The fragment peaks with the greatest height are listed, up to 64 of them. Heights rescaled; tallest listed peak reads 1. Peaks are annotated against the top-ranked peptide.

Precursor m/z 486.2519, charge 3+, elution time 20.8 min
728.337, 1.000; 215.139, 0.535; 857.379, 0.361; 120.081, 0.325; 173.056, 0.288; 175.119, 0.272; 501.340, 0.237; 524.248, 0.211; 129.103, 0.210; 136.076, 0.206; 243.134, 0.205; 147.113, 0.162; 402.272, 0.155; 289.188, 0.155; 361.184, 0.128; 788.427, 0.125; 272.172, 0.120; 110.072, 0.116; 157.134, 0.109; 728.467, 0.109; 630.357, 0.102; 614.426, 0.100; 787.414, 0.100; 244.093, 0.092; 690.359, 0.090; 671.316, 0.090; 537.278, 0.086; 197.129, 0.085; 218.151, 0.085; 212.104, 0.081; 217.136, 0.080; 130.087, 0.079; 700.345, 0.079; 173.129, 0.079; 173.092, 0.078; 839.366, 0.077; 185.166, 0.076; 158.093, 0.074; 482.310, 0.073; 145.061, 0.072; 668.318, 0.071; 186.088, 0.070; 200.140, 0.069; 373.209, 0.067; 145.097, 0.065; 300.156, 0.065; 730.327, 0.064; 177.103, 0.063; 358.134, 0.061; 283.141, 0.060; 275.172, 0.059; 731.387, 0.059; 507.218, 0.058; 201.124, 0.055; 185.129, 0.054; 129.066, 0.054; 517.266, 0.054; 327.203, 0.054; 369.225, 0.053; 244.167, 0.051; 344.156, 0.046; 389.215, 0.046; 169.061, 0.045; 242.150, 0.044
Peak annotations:
ion	m/z
y1 +K	147.113
y3 +AG	275.172
y4 +N	389.215
y7 +GFP	690.359
b2 +TV	201.124
b6	537.278
b7 +M	668.318
y1-H2O	129.103
y1-NH3	130.087
a2	173.129
a3	244.167
imm. H	110.072
imm. F	120.081
Match: TVAHAGMVGFPNAGK
Assignment confidence: secure
Runners-up: none found
Chemical formula: C64H101N19O18S | Explained intensity: 18% | Cleavages seen: 7 of 14 | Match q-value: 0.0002 | Taxon: Homo sapiens | Order taken from the database: T1-V2, A3-G6, G9-P11, A13-G14

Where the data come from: The origin of the sample is Homo sapiens. Experimental condition: strain: HEK293T; material: cells; treatment: bait: NME4. Proteins were subjected to digestion with trypsin. Fragment spectra were generated by HCD and measured on Q Exactive HF.